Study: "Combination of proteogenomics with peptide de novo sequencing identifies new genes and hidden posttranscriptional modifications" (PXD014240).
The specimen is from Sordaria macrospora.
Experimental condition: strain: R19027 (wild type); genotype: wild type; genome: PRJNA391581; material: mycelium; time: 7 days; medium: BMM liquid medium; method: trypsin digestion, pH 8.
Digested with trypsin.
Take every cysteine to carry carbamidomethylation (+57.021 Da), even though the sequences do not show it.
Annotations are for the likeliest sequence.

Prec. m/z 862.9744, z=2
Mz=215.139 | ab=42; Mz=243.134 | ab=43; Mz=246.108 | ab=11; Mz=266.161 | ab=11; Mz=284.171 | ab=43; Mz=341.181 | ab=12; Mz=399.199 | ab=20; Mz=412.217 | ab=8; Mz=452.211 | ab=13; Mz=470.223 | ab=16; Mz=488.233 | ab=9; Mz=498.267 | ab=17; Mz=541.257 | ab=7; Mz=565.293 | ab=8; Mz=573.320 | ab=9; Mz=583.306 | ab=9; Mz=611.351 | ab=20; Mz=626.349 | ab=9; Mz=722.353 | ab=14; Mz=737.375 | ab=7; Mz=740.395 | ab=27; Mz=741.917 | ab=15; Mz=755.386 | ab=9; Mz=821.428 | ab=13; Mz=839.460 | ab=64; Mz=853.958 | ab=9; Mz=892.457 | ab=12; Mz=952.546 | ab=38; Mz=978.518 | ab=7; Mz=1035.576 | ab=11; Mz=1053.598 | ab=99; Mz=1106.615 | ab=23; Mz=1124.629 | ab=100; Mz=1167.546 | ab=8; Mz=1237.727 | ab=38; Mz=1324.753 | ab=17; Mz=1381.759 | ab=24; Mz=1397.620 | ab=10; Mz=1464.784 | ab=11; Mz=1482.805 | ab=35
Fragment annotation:
215.139 → a2
243.134 → b2
246.108 → int(TGS)
266.161 → y2-H2O
284.171 → y2
399.199 → y3
470.223 → b5-H2O
488.233 → b5
498.267 → y4
583.306 → b6-H2O
611.351 → y5
740.395 → y6
741.917 → y14^2
755.386 → b8-H2O
839.460 → y7
952.546 → y8
1035.576 → y9-H2O
1053.598 → y9
1106.615 → y10-H2O
1124.629 → y10
1237.727 → y11
1324.753 → y12
1381.759 → y13
1482.805 → y14
Putative peptide: LETGSLATIVEIVDHK
Est. probability: 0.99
PTMs: none | Elemental formula: C76H129N19O26 | Theoretical neutral mass: 1723.9356 Da | Bonds covered: 13 of 15 | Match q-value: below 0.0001 | Source protein: Large ribosomal subunit protein eL14 domain-containing protein (SMACR_01319, A0A8S8ZUU2) | Observed mass: 1723.934 Da